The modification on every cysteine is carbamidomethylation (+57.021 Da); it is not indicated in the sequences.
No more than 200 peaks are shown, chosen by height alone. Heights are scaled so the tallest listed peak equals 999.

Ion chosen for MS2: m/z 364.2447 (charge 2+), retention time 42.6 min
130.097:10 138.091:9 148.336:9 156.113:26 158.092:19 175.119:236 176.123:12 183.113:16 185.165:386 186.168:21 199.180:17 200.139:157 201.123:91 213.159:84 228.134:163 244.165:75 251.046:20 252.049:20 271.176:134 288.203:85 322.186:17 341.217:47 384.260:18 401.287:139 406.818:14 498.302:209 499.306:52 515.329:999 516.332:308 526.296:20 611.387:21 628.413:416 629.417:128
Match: VIVGAIR [tentative]; or VLVAGLR [speculative]
Different peptides fit this precursor.
Marked peaks for the leading candidate:
mz,ion
175.119,y1
288.203,y2
515.329,y5
628.413,y6
213.159,b2
158.092,y1-17
271.176,y2-17
498.302,y5-17
611.387,y6-17
185.165,a2
228.134,int(VGA)
341.217,int(IVGA)
176.123,y1 iso1
186.168,a2 iso1
499.306,y5-17 iso1
516.332,y5 iso1
629.417,y6 iso1

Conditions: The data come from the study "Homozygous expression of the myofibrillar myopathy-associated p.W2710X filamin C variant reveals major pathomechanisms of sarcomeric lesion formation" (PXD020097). The sample was obtained from Mus musculus. Proteolysis: trypsin. Source instrument: Q Exactive.